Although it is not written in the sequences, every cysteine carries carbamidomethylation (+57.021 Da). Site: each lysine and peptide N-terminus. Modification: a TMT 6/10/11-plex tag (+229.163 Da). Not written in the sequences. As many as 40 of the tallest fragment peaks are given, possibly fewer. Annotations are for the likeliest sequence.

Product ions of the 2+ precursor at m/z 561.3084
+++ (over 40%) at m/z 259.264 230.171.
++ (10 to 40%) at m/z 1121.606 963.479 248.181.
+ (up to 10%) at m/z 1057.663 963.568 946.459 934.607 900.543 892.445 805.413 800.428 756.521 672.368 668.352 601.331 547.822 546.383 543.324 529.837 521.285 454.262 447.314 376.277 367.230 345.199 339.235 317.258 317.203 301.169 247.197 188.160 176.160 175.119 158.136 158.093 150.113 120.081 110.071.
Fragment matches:
175.119: y1
521.285: y4
668.352: y5
805.413: y6
317.203: b1
454.262: b2
601.331: b3
672.368: b4
800.428: b5
158.093: y1-NH3
1121.606: parent
110.071: imm. H
120.081: imm. F
230.171: cleaved tag
What it could be:
#1 SHFAQFR, 0.99
PTMs: only the fixed ones
Elemental formula: C49[13C]4H77N14[15N]O12
Precursor mass error: +3.7 ppm
Intensity explained: 35%
Bond coverage: 6 of 6
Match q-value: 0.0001
Measured neutral mass: 1120.602 Da
Residues whose order the peaks leave open: none

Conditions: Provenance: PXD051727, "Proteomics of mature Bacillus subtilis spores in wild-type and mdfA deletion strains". Sample organism: Bacillus subtilis PY79. Spores lysed in 8 M urea, reduced with TCEP, alkylated with chloroacetamide, digested with LysC and trypsin, C18 desalted, TMT10plex labelled, high-pH reversed-phase fractionated into 8 fractions; nano-UPLC C18 with Orbitrap Fusion Lumos HCD data-dependent acquisition. Recorded for this sample: strain: PY79; material: mature spores; extract: high pH reversed-phase peptide fraction; fraction: 6. Peptides were generated by digestion with trypsin.